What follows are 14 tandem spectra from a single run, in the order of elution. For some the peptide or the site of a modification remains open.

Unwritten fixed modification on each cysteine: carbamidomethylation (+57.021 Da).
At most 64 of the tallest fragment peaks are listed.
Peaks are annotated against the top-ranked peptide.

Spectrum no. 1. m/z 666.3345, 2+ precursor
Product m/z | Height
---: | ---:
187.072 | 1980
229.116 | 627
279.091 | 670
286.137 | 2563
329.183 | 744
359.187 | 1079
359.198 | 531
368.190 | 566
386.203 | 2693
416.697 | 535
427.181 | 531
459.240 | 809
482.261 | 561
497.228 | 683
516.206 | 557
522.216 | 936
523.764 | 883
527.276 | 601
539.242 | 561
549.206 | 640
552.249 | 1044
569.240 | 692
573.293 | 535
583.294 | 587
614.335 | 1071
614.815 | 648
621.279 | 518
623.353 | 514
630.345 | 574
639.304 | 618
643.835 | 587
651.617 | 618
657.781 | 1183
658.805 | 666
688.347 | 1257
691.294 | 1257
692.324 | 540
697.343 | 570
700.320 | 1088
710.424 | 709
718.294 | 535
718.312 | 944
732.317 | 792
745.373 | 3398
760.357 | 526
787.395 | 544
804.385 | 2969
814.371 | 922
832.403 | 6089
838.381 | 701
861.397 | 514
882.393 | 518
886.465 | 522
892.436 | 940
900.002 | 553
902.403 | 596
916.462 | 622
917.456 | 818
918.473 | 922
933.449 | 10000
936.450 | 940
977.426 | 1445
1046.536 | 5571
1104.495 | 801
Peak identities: 187.072 (b2); 286.137 (b3); 359.198 (y3); 482.261 (b5-H2O); 523.764 (y10^2+); 630.345 (y6); 745.373 (y7); 832.403 (y8); 933.449 (y9); 1046.536 (y10)
Assignment: DAVITSN(deam)GTLPDK
Estimated confidence: firm, 99%

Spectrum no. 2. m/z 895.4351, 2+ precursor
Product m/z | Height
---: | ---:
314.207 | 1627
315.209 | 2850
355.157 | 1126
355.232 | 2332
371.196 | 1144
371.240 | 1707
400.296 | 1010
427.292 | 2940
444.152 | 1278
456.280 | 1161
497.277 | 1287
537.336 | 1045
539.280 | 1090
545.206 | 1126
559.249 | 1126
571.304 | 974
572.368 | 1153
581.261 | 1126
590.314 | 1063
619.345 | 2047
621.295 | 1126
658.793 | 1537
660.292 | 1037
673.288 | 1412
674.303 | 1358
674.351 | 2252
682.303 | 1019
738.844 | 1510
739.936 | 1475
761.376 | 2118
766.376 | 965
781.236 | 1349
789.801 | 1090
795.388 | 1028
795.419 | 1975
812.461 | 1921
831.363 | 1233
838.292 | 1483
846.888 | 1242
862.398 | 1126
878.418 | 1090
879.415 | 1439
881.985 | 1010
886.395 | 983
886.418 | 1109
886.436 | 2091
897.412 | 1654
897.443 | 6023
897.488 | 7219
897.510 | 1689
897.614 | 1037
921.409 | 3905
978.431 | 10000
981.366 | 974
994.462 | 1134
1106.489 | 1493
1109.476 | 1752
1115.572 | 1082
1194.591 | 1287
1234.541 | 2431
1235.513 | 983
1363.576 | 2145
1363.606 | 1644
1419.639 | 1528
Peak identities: 314.207 (b3); 371.240 (y3); 427.292 (b4); 673.288 (y12-H2O^2+); 674.351 (y6); 682.303 (y12^2+); 738.844 (y13^2+); 761.376 (y7); 795.388 (y14^2+); 795.419 (b7-NH3); 812.461 (b7); 886.436 (precursor-H2O^2+); 921.409 (y8); 978.431 (y9); 1106.489 (y10); 1234.541 (y11); 1363.576 (y12); 1419.639 (b13)
Assignment: SLIIQ(deam)QQGCSSSEPVR
Estimated confidence: fair, 65%
Lower-ranked matches: SLIIQQ(deam)QGCSSSEPVR [speculative, 30%]
The doubt is over which residue is modified.

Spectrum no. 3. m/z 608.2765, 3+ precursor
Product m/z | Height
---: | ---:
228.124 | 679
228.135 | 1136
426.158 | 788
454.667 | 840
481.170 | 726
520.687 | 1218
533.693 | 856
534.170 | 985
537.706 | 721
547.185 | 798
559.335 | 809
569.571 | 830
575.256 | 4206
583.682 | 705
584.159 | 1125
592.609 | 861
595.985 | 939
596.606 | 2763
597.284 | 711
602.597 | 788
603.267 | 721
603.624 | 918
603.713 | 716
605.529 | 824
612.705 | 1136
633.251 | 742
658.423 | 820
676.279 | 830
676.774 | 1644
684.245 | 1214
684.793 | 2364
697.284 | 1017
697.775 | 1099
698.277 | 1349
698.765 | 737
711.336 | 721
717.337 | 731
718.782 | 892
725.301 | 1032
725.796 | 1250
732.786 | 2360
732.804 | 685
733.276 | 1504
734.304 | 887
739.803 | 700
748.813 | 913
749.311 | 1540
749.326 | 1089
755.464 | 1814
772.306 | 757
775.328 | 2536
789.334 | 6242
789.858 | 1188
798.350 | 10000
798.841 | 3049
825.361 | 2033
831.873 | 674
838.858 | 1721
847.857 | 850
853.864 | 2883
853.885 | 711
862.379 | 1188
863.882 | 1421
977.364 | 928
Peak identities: 228.135 (b2); 559.335 (y5); 575.256 (y15^3+); 602.597 (precursor-NH3^3+); 658.423 (y6); 676.279 (y12-NH3^2+); 684.793 (y12^2+); 739.803 (y13-H2O^2+); 748.813 (y13^2+); 749.311 (y13^2+ isotope); 755.464 (y7); 789.858 (y14-NH3^2+); 798.350 (y14^2+); 853.864 (y15-NH3^2+); 862.379 (y15^2+)
Assignment: VQVQDNEGCPVEALVK plus a calcium ion in place of two protons (+37.947 Da), site not determined
Estimated confidence: tentative, 40%

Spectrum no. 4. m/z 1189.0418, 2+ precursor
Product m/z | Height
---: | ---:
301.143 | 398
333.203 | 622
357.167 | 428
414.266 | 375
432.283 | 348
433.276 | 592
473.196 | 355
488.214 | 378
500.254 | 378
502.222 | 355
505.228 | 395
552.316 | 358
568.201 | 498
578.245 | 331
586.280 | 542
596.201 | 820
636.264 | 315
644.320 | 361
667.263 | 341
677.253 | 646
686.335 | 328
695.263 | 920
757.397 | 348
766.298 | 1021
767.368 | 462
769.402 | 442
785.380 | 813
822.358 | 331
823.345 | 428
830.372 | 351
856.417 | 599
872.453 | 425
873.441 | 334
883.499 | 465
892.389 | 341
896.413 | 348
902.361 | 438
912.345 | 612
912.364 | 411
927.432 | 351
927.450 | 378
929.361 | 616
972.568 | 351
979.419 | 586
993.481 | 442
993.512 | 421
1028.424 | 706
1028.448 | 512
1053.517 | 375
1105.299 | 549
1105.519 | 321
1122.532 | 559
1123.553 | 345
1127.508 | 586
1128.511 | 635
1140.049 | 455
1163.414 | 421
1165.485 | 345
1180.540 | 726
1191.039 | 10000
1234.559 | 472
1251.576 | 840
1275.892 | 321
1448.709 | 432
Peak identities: none made
Assignment: not identified

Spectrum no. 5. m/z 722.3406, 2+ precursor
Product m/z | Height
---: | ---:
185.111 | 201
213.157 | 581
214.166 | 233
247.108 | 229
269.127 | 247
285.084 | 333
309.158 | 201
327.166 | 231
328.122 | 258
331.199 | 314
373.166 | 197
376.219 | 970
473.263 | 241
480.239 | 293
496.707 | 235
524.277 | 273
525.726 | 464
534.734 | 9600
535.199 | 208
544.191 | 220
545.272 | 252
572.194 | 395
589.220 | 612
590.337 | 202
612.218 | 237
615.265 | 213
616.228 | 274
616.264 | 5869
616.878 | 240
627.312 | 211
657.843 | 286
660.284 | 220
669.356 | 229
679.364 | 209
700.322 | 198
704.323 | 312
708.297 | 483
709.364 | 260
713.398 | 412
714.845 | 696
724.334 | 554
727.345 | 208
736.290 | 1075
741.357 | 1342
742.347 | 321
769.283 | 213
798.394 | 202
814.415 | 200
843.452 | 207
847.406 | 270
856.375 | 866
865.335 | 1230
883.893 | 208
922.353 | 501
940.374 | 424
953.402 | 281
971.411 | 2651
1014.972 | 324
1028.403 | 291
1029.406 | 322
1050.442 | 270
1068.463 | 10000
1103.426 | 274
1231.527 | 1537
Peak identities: 213.157 (b2); 376.219 (b3); 480.239 (y4); 525.726 (y9-H2O^2+); 534.734 (y9^2+); 589.220 (int. PN(deam)DNF); 616.264 (y10^2+); 627.312 (y5); 724.334 (y6-NH3); 736.290 (int. PN(deam)DNFF); 741.357 (y6); 856.375 (y7); 953.402 (y8-H2O); 971.411 (y8); 1050.442 (y9-H2O); 1068.463 (y9); 1231.527 (y10)
Assignment: VLYPN(deam)DNFFEGK
Estimated confidence: firm, 99%

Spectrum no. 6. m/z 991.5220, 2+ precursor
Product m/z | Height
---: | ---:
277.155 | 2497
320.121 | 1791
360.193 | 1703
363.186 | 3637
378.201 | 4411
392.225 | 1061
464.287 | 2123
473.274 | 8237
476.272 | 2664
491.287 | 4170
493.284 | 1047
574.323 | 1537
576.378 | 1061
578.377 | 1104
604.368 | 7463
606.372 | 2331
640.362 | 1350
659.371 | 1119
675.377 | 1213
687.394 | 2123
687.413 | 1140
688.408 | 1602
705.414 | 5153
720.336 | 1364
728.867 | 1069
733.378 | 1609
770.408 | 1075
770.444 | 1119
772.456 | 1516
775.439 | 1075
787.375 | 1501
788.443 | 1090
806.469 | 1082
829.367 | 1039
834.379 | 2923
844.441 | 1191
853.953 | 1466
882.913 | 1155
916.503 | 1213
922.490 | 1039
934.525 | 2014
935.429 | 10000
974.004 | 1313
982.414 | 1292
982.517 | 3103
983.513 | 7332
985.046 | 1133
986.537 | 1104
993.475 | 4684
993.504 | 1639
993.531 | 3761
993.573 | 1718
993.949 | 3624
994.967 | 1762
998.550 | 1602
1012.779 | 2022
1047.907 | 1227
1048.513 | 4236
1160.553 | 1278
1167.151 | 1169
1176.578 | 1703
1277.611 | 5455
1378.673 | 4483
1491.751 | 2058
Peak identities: 277.155 (b2); 360.193 (b3-H2O); 363.186 (y3); 378.201 (b3); 473.274 (b4-H2O); 476.272 (y4); 491.287 (b4); 576.378 (a5); 604.368 (b5); 687.413 (b6-H2O); 705.414 (b6); 720.336 (y6); 788.443 (b7-H2O); 806.469 (b7); 834.379 (y7); 844.441 (y15-H2O^2+); 916.503 (b8-H2O); 934.525 (b8); 935.429 (y8); 982.517 (precursor-H2O^2+); 1048.513 (y9); 1176.578 (y10); 1277.611 (y11); 1378.673 (y12); 1491.751 (y13)
Assignment: LYTILTTQLTNDELSEK
Estimated confidence: firm, 99%

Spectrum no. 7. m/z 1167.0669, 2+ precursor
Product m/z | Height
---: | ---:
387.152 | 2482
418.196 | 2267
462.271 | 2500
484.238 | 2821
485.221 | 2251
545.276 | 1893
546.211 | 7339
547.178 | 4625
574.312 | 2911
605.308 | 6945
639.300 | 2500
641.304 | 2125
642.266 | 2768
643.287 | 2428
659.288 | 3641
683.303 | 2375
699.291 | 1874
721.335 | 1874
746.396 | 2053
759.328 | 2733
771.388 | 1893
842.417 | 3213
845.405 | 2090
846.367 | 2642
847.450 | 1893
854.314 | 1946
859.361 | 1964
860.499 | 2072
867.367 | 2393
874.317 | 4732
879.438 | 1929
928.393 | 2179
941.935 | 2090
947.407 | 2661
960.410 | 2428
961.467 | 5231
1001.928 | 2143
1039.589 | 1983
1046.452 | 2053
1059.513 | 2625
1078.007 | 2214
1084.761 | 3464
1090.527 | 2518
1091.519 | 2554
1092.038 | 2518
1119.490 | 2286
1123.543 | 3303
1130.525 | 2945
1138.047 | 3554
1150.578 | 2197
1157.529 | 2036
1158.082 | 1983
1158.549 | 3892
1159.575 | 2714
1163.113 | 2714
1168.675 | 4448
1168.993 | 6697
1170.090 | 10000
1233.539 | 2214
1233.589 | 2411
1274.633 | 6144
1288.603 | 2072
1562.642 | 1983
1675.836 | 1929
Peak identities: 546.211 (b5); 605.308 (y5); 642.266 (b6-NH3); 659.288 (b6); 699.291 (b7-NH3); 928.393 (b9-H2O); 961.467 (y8); 1059.513 (b10); 1090.527 (y9); 1130.525 (b11); 1158.082 (precursor-H2O^2+); 1158.549 (precursor-NH3^2+); 1274.633 (y11)
Assignment: NTDNTLGTEIAIEDQICQGLK
Estimated confidence: good, 90%

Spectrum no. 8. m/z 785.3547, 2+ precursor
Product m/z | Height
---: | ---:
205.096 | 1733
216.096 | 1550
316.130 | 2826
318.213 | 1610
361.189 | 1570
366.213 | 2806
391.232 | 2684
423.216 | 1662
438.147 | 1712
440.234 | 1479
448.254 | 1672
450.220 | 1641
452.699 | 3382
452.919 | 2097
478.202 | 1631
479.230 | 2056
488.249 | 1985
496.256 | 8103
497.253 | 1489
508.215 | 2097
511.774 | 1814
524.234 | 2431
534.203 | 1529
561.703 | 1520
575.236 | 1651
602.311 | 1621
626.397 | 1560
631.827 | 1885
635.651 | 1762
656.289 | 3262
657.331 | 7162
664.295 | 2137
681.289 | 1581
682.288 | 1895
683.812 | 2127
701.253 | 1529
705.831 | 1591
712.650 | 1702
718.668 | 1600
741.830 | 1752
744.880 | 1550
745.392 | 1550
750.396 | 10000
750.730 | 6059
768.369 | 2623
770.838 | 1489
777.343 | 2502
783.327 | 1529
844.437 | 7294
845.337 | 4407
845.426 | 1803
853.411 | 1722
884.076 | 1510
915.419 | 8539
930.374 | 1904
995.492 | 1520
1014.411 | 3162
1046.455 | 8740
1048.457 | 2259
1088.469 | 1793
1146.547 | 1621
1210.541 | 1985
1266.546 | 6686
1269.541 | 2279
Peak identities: 205.096 (b2); 361.189 (b4); 366.213 (y3); 657.331 (y6); 768.369 (y7-H2O); 915.419 (y8); 1046.455 (y9); 1266.546 (y11)
Assignment: GFVGYMEESGFLPH
Estimated confidence: firm, 99%

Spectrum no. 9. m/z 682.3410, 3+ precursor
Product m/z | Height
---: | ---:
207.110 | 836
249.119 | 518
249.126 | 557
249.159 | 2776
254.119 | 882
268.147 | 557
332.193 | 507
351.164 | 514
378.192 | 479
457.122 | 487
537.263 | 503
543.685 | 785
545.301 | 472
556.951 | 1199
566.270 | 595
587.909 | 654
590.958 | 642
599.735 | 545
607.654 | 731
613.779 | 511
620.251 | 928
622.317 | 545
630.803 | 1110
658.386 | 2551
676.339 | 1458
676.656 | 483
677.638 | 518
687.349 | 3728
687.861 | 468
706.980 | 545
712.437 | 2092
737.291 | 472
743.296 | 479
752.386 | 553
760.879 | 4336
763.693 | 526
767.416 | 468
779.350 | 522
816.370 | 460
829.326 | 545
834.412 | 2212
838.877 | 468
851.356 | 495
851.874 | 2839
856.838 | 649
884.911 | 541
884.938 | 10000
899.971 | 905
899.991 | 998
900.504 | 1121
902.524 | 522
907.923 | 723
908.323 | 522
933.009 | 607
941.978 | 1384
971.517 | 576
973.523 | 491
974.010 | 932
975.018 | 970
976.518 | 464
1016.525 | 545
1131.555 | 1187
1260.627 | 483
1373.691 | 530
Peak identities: 249.159 (a2); 545.301 (y4); 630.803 (y10^2+); 658.386 (y5); 676.339 (precursor-H2O^3+); 687.349 (y11^2+); 760.879 (y12^2+); 767.416 (b6-H2O); 834.412 (y13^2+); 884.938 (y14^2+); 1016.525 (y8); 1131.555 (y9); 1373.691 (y11)
Assignment: YLTFFLEDDDKLEQIR
Estimated confidence: firm, 99%

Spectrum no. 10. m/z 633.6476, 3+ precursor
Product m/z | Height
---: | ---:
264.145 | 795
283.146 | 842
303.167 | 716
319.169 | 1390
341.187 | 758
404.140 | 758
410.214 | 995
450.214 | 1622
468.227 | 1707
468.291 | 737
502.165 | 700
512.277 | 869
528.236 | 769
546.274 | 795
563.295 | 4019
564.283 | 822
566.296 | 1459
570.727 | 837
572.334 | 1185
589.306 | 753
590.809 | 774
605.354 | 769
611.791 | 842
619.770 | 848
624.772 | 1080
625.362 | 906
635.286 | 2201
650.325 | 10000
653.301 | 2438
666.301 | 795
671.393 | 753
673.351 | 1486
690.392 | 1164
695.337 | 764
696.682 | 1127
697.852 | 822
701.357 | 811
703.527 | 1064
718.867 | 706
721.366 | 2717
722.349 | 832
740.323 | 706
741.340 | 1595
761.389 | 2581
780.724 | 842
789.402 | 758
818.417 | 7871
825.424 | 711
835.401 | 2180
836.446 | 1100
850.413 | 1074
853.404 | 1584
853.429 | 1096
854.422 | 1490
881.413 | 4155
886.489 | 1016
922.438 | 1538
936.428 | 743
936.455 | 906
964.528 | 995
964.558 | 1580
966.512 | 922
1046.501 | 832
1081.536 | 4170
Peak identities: 319.169 (y3); 450.214 (y4); 546.274 (y5-NH3); 563.295 (y5); 635.286 (b5-H2O); 650.325 (y6); 653.301 (b5); 721.366 (y7); 740.323 (b6); 818.417 (y8); 825.424 (a7); 835.401 (b7-H2O); 853.429 (b7); 966.512 (b8); 1081.536 (b9)
Assignment: SIWEHSLLDPASIMSGR
Estimated confidence: firm, 99%

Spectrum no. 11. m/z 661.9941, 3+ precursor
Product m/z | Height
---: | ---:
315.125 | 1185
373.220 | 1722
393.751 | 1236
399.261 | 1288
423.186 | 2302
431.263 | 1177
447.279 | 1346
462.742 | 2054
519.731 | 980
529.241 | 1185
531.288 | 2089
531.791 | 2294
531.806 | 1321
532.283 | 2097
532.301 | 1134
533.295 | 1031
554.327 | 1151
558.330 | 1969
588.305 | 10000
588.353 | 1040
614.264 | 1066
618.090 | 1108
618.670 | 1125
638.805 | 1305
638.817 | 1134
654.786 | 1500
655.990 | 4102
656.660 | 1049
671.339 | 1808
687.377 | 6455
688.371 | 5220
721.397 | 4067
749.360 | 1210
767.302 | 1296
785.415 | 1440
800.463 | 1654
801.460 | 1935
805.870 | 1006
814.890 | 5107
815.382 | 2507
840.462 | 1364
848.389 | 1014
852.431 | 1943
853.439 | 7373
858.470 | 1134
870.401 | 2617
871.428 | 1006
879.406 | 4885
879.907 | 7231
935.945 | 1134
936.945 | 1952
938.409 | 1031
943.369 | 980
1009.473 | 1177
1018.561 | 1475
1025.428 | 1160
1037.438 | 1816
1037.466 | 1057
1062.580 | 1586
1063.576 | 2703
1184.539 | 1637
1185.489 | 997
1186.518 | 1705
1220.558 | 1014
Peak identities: 373.220 (y3); 431.263 (int. AFLV); 531.288 (y5); 588.305 (y6); 655.990 (precursor-H2O^3+); 687.377 (y7); 749.360 (y14^2+); 800.463 (y8); 805.870 (y15-H2O^2+); 814.890 (y15^2+); 870.401 (y16-H2O^2+); 879.406 (y16^2+); 879.907 (y16^2+ isotope); 935.945 (y17^2+); 1018.561 (y10); 1037.466 (b9); 1184.539 (b10)
Assignment: LLEMEEQAAFLVGSATPR + a sodium ion in place of a proton (+21.982 Da) (site open)
Estimated confidence: good, 90%

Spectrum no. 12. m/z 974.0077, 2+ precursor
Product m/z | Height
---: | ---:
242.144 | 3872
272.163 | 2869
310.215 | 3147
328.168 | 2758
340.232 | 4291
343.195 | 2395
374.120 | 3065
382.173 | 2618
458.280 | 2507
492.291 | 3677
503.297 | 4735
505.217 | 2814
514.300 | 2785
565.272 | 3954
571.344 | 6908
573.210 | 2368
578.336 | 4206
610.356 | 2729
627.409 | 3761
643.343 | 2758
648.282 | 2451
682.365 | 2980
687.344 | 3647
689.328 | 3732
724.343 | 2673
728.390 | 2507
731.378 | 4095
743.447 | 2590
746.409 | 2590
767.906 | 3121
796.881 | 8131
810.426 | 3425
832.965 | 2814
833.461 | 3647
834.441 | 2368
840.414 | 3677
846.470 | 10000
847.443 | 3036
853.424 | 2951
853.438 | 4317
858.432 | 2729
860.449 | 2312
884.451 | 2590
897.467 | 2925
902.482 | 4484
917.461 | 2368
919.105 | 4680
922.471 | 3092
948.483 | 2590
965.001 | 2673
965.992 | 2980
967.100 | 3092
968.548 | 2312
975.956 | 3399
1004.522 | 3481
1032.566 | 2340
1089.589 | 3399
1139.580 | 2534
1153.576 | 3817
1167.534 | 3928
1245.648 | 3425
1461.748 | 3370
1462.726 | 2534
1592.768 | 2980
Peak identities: 571.344 (y5); 682.365 (y6-NH3); 731.378 (y13^2+); 796.881 (y14^2+); 840.414 (b8-H2O); 846.470 (y7); 853.438 (y15^2+); 858.432 (b8); 897.467 (b9-H2O); 917.461 (y16^2+); 965.001 (precursor-H2O^2+); 1032.566 (y8); 1089.589 (y9); 1461.748 (y13); 1592.768 (y14)
Assignment: IQLMN(deam)SGIGWFQPDVLK
Estimated confidence: tentative, 45%

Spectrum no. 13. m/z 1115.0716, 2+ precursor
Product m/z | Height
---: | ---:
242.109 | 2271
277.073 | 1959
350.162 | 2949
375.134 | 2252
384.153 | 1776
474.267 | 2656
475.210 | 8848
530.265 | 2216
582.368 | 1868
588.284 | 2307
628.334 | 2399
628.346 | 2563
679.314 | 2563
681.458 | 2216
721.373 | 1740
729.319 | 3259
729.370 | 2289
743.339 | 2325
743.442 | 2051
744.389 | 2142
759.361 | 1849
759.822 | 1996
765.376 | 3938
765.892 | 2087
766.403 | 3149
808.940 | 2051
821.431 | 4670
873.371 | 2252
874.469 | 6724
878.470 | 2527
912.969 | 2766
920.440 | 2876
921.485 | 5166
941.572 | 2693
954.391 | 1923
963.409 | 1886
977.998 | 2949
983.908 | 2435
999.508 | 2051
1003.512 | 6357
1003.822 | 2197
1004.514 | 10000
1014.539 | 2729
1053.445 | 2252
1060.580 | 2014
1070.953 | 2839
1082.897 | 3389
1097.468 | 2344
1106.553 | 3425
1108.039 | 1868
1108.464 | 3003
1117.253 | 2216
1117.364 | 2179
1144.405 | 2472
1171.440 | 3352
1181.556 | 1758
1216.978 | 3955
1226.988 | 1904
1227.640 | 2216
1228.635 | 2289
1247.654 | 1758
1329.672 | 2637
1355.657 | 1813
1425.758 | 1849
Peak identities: 242.109 (y3-H2O); 475.210 (y5); 628.346 (b5-H2O); 729.370 (b12^2+); 821.431 (b14^2+); 874.469 (b7); 912.969 (b16-NH3^2+); 921.485 (b16^2+); 1003.512 (b8); 1014.539 (y10); 1106.553 (precursor-NH3^2+); 1355.657 (y13)
Assignment: RFQTIDIEPDIEALLSQGPS
Estimated confidence: tentative, 45%

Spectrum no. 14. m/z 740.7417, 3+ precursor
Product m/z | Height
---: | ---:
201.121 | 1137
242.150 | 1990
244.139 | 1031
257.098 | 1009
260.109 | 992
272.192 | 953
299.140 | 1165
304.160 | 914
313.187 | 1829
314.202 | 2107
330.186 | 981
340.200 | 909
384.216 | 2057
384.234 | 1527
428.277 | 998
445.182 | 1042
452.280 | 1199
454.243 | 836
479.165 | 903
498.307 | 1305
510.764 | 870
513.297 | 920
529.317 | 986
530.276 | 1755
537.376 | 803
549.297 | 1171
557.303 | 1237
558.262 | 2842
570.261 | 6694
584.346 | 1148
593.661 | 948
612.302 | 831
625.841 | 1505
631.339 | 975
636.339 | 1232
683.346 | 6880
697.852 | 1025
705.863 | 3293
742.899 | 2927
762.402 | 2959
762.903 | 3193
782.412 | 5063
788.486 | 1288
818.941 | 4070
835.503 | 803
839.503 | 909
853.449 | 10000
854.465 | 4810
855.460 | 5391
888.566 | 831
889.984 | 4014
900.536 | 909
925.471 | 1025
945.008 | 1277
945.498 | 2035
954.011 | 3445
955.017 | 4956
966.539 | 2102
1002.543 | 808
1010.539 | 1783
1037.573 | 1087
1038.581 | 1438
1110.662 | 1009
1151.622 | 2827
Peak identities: 201.121 (b2); 242.150 (int. LQ); 304.160 (y2); 313.187 (int. LQA); 314.202 (b3); 445.182 (int. CVNA); 513.297 (b5); 570.261 (y4); 584.346 (b6); 625.841 (y11^2+); 636.339 (y17^3+); 683.346 (y5); 705.863 (y12^2+); 762.402 (y13^2+); 762.903 (y13^2+ isotope); 782.412 (y6); 818.941 (y14^2+); 853.449 (y7); 854.465 (y15^2+); 889.984 (y16^2+); 945.008 (y17-H2O^2+); 945.498 (y17-NH3^2+); 954.011 (y17^2+); 966.539 (y8); 1010.539 (y18^2+); 1037.573 (y9); 1151.622 (y10)
Assignment: SLLQAALLCVNAIAVLHEER
Estimated confidence: firm, 99%

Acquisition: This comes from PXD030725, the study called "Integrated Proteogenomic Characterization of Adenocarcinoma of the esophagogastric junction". The analysed material came from Homo sapiens. Recorded for this sample: material: esophagogastric junction tissue. Peptides were produced with trypsin as the protease. Data were collected on autoflex.